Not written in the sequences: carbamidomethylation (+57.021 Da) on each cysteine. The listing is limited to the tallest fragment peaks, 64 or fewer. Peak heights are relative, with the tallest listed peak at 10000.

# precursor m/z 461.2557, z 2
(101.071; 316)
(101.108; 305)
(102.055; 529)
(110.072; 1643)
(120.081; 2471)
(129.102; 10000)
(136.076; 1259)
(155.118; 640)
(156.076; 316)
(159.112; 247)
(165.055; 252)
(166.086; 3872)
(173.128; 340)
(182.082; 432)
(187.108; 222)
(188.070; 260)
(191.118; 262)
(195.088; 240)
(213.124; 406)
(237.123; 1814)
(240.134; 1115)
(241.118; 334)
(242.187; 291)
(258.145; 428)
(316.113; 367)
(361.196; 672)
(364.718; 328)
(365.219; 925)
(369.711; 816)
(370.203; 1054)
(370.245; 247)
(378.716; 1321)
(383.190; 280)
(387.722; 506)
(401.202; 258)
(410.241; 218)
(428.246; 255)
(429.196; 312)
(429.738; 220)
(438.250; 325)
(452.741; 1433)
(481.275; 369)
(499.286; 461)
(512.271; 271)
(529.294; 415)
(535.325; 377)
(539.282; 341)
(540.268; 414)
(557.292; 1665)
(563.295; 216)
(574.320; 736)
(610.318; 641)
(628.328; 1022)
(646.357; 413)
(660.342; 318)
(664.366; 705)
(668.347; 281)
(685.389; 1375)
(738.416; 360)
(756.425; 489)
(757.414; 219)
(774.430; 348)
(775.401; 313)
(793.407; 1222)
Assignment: KEEGLKAF [0.99]
Error: +0.1 ppm | Cleavages seen: 6 of 7 | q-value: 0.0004 | Species: Homo sapiens | Measured neutral mass: 920.497 Da
Assigned peaks: 166.086: y(1) | 237.123: y(2) | 365.219: y(3) | 535.325: y(5) | 664.366: y(6) | 793.407: y(7) | 258.145: b(2) | 557.292: b(5) | 685.389: b(6) | 756.425: b(7) | 378.716: b(7)++ | 646.357: y(6)-H2O | 775.401: y(7)-H2O | 240.134: b(2)-H2O | 241.118: b(2)-NH3 | 539.282: b(5)-H2O | 540.268: b(5)-NH3 | 738.416: b(7)-H2O | 369.711: b(7)-H2O++ | 370.203: b(7)-NH3++ | 101.108: a(1) | 529.294: a(5) | 452.741: prec-NH3++ | 242.187: int(LK) | 316.113: int(EEG) | 370.245: int(GLKA) | 429.196: int(EEGL) | 102.055: E immonium | 120.081: F immonium

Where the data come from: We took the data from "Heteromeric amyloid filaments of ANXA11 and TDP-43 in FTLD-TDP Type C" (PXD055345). This sample is of Homo sapiens origin. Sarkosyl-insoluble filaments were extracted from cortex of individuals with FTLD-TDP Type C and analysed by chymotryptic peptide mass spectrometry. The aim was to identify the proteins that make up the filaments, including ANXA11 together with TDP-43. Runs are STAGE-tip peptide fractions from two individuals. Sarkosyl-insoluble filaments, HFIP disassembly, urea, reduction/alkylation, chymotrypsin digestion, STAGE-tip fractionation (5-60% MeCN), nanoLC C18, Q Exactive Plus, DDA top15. The sample: material: prefrontal cortex, sarkosyl-insoluble filament extract; clinical group: FTLD-TDP type C; extract: sarkosyl-insoluble, chymotrypsin digest; fraction: 3. Cleavage enzyme: chymotrypsin. Acquired on Q Exactive Plus with HCD.